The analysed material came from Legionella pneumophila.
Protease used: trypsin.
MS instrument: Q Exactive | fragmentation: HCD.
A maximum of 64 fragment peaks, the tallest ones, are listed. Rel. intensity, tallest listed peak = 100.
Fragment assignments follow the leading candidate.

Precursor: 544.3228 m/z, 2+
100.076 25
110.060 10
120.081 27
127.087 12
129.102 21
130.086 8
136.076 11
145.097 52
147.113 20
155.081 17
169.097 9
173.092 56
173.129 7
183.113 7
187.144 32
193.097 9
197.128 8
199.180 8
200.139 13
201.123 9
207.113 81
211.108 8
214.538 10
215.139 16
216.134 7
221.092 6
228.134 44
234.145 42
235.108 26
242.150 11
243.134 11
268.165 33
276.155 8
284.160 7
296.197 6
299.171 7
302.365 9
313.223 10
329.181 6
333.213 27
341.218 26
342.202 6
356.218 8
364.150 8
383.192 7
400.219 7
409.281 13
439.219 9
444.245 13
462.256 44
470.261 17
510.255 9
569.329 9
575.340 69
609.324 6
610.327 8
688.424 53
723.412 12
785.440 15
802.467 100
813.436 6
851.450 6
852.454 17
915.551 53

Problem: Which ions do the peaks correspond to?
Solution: y1 +K at 147.113 | y2 +S at 234.145 | y3 +V at 333.213 | y4 +E at 462.256 | y5 +I at 575.340 | y6 +L at 688.424 | y7 +N at 802.467 | y8 +L at 915.551 | b2 +AT at 173.092 | b4 +LN at 400.219 | y1-H2O at 129.102 | y1-NH3 at 130.086 | y2-H2O at 216.134 | y4-H2O at 444.245 | y7-NH3 at 785.440 | b2-H2O at 155.081 | b3-H2O at 268.165 | b4-NH3 at 383.192 | a2 at 145.097 | TL-CO internal at 187.144 | TL-H2O internal at 197.128 | LN-CO internal at 200.139 | TL internal at 215.139 | LN internal at 228.134 | IE internal at 243.134 | TLN internal at 329.181 | LNL internal at 341.218 | IEV internal at 342.202 | LIE internal at 356.218 | NLIE internal at 470.261

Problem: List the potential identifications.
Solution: ATLNLIEVSK
Chance of being right: 99%
Another precursor seems to contribute: SFELVAYEK, charge 2, m/z 543.28; its peaks: b2 at 235.108 | y2 at 276.155 | b3 at 364.150 | y3 at 439.219 | y4 at 510.255 | y5 at 609.324 | y7 at 851.450